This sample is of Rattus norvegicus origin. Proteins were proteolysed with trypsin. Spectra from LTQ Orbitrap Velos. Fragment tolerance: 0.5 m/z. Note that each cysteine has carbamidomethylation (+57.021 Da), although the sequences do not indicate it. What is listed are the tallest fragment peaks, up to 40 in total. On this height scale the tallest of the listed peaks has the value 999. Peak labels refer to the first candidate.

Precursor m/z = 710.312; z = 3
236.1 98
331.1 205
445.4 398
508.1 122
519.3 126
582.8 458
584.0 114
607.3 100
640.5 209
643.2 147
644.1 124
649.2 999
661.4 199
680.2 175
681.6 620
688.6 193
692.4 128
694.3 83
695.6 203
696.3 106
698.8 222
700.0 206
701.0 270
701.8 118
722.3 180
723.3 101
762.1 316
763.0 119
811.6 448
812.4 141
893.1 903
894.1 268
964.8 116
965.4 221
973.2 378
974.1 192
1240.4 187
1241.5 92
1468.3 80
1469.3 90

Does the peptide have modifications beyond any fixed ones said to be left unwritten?
The answer is no.

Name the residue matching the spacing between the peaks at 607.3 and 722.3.
Here the gap is 115.0, a match for aspartate (D) with its residue mass of 115.0.

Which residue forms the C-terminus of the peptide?
R, arginine.

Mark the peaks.
331.1,y2
661.4,y5
445.4,y7++
582.8,y9++
640.5,y10++
762.1,y12++
811.6,y13++
893.1,y14++
973.2,y15++
649.2,y15+++
681.6,y16+++
508.1,b4
607.3,b5
722.3,b6
965.4,b8
1240.4,b10
694.3,a6
723.3,b6 isotope
1241.5,b10 isotope

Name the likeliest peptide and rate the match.
SPCYVDKDCDLDVACRR (99%)